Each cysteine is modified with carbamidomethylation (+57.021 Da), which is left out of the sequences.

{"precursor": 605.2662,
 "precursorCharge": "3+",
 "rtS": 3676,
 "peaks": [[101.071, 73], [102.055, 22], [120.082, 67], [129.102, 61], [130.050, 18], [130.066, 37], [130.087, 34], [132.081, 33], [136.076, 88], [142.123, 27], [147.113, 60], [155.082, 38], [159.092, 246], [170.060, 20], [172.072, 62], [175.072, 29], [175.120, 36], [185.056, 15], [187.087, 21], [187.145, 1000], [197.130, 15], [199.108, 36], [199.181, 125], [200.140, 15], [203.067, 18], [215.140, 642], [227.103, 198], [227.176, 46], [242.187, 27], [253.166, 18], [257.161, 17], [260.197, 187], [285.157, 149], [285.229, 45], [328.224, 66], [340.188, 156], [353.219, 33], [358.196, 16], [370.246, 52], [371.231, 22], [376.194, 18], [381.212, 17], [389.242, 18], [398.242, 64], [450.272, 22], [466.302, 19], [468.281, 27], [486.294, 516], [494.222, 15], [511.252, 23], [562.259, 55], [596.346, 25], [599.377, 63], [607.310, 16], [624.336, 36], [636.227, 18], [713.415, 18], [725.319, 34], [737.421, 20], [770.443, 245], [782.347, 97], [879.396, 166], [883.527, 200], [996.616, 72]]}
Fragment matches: immonium E (102.055), immonium F (120.082), immonium Y (136.076), immonium W (159.092), a2 (175.072), y1 (175.120), b2-H2O (185.056), b2 (203.067), y3 (376.194), y5 (562.259), b6 (636.227), y6 (725.319), y7 (782.347), y8 (879.396)
Leading candidate: DSDGNFIWPGYGENSR (0.99)
Mods: none | Molecular formula: C79H108N22O28 | Calculated monoisotopic mass: 1812.7703 Da | Matched intensity: 16% | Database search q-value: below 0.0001 | From protein: Phosphoenolpyruvate carboxykinase [GTP] (pckG, A0AA87NJW4) | Protein positions: 504-519 | Measured neutral mass: 1812.777 Da
Apparently also in the isolation window: TLILGNLPELK, charge 2, m/z 605.88; its peaks: y1 (147.113), b2 (215.140), y2 (260.197), b3 (328.224), y3 (389.242), y4 (486.294), y5 (599.377), y6 (713.415), y7 (770.443), y8 (883.527), y9 (996.616)

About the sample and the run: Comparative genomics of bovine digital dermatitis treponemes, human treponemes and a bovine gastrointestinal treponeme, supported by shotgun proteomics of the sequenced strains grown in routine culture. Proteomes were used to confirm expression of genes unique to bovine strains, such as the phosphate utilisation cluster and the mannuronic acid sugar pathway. Recorded for this sample: material: cell pellet. Protein cleavage by trypsin. Instrument: Q Exactive.